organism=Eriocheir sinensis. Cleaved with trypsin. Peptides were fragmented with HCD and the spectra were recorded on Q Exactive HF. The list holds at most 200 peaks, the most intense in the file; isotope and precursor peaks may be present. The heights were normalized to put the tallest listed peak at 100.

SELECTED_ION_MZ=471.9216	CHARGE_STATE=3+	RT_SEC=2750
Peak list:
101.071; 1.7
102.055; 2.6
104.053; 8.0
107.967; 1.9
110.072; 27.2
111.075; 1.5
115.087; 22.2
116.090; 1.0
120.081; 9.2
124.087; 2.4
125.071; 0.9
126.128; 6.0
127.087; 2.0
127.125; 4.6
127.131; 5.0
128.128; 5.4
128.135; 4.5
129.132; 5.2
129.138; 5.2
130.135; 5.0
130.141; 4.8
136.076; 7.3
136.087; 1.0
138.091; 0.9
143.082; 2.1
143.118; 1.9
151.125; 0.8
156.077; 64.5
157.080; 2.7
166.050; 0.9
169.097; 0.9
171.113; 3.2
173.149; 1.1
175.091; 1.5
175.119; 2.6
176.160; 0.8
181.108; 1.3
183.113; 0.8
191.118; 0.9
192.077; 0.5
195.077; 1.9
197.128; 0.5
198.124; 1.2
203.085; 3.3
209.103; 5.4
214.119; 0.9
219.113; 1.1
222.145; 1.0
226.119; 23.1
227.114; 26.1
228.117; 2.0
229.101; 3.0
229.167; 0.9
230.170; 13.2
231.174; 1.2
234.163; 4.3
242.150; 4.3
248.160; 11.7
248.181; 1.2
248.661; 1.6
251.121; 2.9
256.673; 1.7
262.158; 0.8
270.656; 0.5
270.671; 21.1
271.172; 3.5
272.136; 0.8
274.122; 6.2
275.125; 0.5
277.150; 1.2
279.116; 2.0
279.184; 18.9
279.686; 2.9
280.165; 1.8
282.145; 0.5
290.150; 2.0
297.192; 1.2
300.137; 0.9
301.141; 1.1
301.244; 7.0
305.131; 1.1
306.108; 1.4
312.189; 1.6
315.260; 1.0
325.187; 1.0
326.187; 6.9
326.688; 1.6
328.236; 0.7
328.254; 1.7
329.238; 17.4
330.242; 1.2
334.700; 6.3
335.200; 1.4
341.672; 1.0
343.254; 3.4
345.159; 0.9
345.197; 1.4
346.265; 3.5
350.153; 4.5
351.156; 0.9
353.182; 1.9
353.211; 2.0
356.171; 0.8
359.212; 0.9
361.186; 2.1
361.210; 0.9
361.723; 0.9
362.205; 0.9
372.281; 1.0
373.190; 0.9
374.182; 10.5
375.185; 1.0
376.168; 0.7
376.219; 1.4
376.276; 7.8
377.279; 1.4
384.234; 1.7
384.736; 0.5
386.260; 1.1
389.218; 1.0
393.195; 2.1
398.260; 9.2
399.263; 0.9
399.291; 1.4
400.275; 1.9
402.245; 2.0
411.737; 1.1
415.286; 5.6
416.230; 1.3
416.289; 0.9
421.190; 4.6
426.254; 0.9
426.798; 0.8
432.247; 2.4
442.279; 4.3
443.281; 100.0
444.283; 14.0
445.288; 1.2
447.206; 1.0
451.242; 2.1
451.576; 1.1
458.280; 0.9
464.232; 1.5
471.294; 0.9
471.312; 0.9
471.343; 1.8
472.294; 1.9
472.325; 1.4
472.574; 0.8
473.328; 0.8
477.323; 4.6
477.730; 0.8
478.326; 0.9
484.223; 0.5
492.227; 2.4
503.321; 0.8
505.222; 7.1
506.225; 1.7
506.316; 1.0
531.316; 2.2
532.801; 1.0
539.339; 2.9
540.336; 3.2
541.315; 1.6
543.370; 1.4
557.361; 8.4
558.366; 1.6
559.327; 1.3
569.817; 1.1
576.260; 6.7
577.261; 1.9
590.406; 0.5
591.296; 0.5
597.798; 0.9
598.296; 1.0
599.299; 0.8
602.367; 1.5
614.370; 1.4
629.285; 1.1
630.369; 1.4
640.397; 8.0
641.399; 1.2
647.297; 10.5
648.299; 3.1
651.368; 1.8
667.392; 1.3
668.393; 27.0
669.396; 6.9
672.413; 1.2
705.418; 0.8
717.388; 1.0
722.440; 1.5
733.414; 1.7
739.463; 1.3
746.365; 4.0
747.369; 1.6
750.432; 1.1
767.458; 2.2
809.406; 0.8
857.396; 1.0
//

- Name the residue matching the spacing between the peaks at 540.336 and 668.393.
  Observed 128.057, residue mass 128.059, matched to glutamine (Q).

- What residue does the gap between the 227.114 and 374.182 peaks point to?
  Subtraction gives 147.068, which matches the residue mass of phenylalanine (F) (147.068).

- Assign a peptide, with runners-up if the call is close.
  {"(+229.16)-VNPQVAAMFAH": "99%"}

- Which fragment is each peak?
  101.071 [immonium Q] | 104.053 [immonium M] | 110.072 [immonium H] | 111.075 [immonium H iso1] | 115.087 [internal-AA-CO] | 116.090 [internal-AA-CO iso1] | 120.081 [immonium F] | 126.128 [reporter] | 127.125 [reporter] | 127.131 [reporter] | 128.128 [reporter] | 128.135 [reporter] | 129.132 [reporter] | 129.138 [reporter] | 130.135 [reporter] | 130.141 [reporter] | 143.082 [internal-AA] | 143.118 [internal-VA-CO] | 156.077 [y(1)] | 157.080 [y(1) iso1] | 171.113 [internal-VA] | 175.091 [internal-AM-CO] | 191.118 [internal-FA-CO] | 198.124 [internal-PQ-CO] | 203.085 [internal-AM] | 209.103 [y(2)-H2O] | 219.113 [internal-FA] | 226.119 [internal-PQ] | 227.114 [y(2)] | 228.117 [y(2) iso1] | 230.170 [intact tag] | 231.174 [intact tag iso1] | 242.150 [internal-VAA] | 251.121 [internal-MF-CO] | 274.122 [internal-AAM] | 275.125 [internal-AAM iso1] | 279.116 [internal-MF] | 301.244 [a(1)] | 325.187 [internal-PQV] | 329.238 [b(1)] | 330.242 [b(1) iso1] | 350.153 [internal-AMF] | 351.156 [internal-AMF iso1] | 356.171 [y(3)-H2O] | 373.190 [internal-VAAM] | 374.182 [y(3)] | 375.185 [y(3) iso1] | 415.286 [a(2)] | 416.289 [a(2) iso1] | 421.190 [internal-AAMF] | 426.254 [b(2)-NH3] | 443.281 [b(2)] | 444.283 [b(2) iso1] | 445.288 [b(2) iso2] | 477.730 [y(9)-NH3^2] | 505.222 [y(4)] | 506.225 [y(4) iso1] | 540.336 [b(3)] | 576.260 [y(5)] | 577.261 [y(5) iso1] | 640.397 [a(4)] | 641.399 [a(4) iso1] | 647.297 [y(6)] | 648.299 [y(6) iso1] | 651.368 [b(4)-NH3] | 668.393 [b(4)] | 669.396 [b(4) iso1] | 739.463 [a(5)] | 746.365 [y(7)] | 747.369 [y(7) iso1] | 750.432 [b(5)-NH3] | 767.458 [b(5)] | 857.396 [y(8)-NH3]

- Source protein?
  superoxide dismutase (MnSOD, I6LKW8), residues 64 to 74.